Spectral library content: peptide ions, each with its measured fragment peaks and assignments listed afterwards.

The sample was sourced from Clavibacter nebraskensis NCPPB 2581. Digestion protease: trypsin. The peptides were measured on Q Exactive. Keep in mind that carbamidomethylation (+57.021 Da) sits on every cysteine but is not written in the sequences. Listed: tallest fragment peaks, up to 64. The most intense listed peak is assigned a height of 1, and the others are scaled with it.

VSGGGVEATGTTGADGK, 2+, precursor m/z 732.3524
204.134|0.023 y2 / 259.103|0.013 int SGGG / 271.139|0.013 int GGGV / 319.159|0.014 y3 / 330.177|0.044 a5 / 340.161|0.020 b5-H2O / 358.172|0.072 b5 / 367.479|0.012
412.220|0.013 / 439.229|0.026 b6-H2O / 447.218|0.050 y5 / 457.243|0.020 b6 / 543.242|0.022 / 548.266|0.056 y6 / 649.312|0.043 y7 / 673.808|0.034 y16-H2O++
683.320|0.047 / 706.335|0.253 y8 / 807.379|0.480 y9 / 878.417|0.565 y10 / 989.449|0.297 y11-H2O / 1007.463|1.000 y11 / 1163.568|0.117 y13 / 1277.571|0.100
Conf.: confident

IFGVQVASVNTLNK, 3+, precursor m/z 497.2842
120.081|0.035 Imm-F / 129.102|0.034 y1-H2O / 147.113|0.010 y1 / 159.113|0.022 / 163.112|0.047 / 198.087|0.019 / 210.027|0.018 / 211.096|0.011
217.123|0.047 / 221.130|0.015 / 226.119|0.015 / 228.135|0.025 int VQ / 229.107|0.032 / 233.165|0.075 a2 / 235.133|0.602 / 239.089|0.023
245.094|0.241 / 251.088|0.012 / 251.125|0.032 / 253.104|0.030 / 261.157|0.133 b2 / 269.136|0.728 / 273.158|0.020 / 285.156|0.082 int GVQ
287.086|0.021 / 318.180|0.048 b3 / 355.168|0.026 / 374.241|0.037 y3 / 389.251|0.042 a4 / 417.250|0.056 b4 / 432.223|0.054 int FGVQ / 475.290|0.094 y4
531.294|0.071 / 545.306|0.166 b5 / 589.329|0.441 y5 / 644.376|0.086 b6 / 775.427|1.000 y7 / 846.460|0.215 y8 / 891.784|0.141 / 1166.044|0.174
Conf.: confident